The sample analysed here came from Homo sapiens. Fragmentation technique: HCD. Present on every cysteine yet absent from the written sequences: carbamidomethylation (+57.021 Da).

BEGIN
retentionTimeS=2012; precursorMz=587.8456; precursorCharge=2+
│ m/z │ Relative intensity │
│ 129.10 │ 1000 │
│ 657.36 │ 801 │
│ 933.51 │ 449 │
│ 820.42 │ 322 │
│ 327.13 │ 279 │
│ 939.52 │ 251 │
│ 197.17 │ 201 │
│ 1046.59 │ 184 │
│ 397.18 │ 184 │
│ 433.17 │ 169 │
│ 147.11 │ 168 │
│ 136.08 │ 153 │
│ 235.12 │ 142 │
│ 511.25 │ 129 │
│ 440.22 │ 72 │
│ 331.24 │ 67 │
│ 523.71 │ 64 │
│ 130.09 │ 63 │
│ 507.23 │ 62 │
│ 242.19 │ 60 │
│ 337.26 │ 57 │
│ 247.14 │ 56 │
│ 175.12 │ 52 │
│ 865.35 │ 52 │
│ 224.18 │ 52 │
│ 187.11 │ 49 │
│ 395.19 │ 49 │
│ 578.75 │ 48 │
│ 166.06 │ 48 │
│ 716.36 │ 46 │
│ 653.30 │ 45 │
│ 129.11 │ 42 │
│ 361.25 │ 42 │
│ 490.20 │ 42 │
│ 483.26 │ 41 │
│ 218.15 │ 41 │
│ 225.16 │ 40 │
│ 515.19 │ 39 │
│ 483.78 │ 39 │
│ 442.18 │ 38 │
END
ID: KIIYPNDLAK (99%)
Calculated mass: 1173.6758 Da | Precursor error: +0.8 ppm | Species: Homo sapiens | Order not shown by the fragments: P5-D7
Peak assignments: 129.10: y1-H2O, 657.36: y6, 933.51: y8, 820.42: y7, 327.13: internal PND, 1046.59: y9, 147.11: y1, 136.08: imm(Y), 511.25: internal PNDLA, 440.22: internal PNDL, 331.24: y3, 130.09: y1-NH3, 242.19: b2, 337.26: b3-H2O, 224.18: b2-H2O, 490.20: internal YPND, 218.15: y2, 225.16: b2-NH3